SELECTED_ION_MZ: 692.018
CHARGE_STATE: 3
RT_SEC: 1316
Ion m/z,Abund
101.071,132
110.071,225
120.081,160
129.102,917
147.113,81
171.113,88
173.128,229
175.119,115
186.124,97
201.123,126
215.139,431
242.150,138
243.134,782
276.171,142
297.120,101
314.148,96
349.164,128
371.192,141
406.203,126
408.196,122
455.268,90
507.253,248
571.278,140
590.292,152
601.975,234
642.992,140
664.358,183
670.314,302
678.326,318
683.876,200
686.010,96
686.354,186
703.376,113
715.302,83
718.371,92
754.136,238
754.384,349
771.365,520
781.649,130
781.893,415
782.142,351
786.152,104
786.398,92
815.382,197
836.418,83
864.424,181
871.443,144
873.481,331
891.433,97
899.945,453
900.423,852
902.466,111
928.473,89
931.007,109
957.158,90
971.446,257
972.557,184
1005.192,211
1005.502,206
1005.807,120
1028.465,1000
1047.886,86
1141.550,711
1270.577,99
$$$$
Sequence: FKAGKINEEELHSLEC(+71.04)R [40%]
Measured neutral mass: 2073.032 Da
Explained peaks: 110.071 is immonium H; 120.081 is immonium F; 175.119 is y1; 276.171 is b2; 349.164 is y2; 408.196 is y6^2; 642.992 is y16^3; 678.326 is y5; 686.010 is prec-18^3; 815.382 is y6; 864.424 is y14^2; 891.433 is y15-17^2; 899.945 is y15^2; 928.473 is y7

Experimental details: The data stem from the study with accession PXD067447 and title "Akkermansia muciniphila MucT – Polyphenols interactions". The biological material was derived from Akkermansia muciniphila ATCC BAA-835. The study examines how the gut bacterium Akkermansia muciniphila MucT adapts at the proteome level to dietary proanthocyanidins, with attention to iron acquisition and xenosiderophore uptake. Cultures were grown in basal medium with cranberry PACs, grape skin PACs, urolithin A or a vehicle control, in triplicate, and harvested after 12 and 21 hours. Sample details: strain: MucT (ATCC BAA-835); material: cells; medium: basal medium; treatment: vehicle control; time: 12 h. Digestion protease: trypsin. Note that the data were acquired on Orbitrap Exploris 480 with HCD fragmentation.